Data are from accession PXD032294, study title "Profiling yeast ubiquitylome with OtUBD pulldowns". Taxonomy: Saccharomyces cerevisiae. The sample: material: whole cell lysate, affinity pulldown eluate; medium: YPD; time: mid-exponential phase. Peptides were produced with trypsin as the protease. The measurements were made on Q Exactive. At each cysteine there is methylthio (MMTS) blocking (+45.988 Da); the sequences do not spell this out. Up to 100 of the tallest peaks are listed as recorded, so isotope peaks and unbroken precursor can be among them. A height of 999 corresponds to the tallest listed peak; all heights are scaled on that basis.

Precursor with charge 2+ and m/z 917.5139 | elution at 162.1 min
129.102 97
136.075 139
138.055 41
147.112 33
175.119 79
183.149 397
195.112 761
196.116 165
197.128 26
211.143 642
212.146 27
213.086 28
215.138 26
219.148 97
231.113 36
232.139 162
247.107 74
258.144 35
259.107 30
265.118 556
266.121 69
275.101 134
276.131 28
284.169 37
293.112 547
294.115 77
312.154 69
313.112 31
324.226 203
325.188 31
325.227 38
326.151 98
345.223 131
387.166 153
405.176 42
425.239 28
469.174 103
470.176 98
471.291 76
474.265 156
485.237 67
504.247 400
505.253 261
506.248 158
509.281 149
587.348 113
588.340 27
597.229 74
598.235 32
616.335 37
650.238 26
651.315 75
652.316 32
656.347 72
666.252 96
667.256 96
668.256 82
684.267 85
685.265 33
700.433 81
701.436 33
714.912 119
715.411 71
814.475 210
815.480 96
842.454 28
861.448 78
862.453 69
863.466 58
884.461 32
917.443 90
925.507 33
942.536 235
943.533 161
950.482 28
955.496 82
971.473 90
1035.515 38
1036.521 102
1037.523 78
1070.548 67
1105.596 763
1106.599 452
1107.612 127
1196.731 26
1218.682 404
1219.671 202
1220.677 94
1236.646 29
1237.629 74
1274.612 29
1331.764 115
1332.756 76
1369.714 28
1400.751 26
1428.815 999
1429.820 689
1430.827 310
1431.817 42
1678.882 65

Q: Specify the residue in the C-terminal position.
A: Residue: arginine (R).

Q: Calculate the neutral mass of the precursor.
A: It is 1833.013 Da, since (m/z − 1.00728) × 2 gives that value.

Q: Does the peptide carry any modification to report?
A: The answer is no.

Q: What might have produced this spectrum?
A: EYIPLIYQNLLEIGR
Confidence: strong, 90%
Also possible: nothing close

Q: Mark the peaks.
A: 136.075 -> Imm-Y | 175.119 -> y1 | 183.149 -> int(IP-CO) | 211.143 -> int(IP) | 212.146 -> int(IP) M+1 | 232.139 -> y2 | 265.118 -> a2 | 266.121 -> a2 M+1 | 275.101 -> b2-H2O | 293.112 -> b2 | 294.115 -> b2 M+1 | 324.226 -> int(IPL) | 325.227 -> int(IPL) M+1 | 345.223 -> y3 | 474.265 -> y4 | 485.237 -> b4-H2O | 587.348 -> y5 | 588.340 -> a5 | 616.335 -> b5 | 700.433 -> y6 | 701.436 -> y6 M+1 | 714.912 -> y12++ | 715.411 -> y12++ M+1 | 814.475 -> y7 | 815.480 -> y7 M+1 | 925.507 -> y8-NH3 | 942.536 -> y8 | 943.533 -> y8 M+1 | 1105.596 -> y9 | 1106.599 -> y9 M+1 | 1107.612 -> y9 M+2 | 1218.682 -> y10 | 1331.764 -> y11 | 1332.756 -> y11 M+1 | 1428.815 -> y12 | 1429.820 -> y12 M+1 | 1430.827 -> y12 M+2

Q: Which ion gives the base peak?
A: mz=1428.815; ion=y12; description=the last 12 residues (PLIYQNLLEIGR), charge 1+

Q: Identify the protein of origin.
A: Guanine nucleotide-binding protein alpha-2 subunit (GPA2, P10823), residues 158 to 172.

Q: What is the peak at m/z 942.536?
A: The ion observed at m/z 942.536 is y8. It represents the last 8 residues (QNLLEIGR), charge 1+.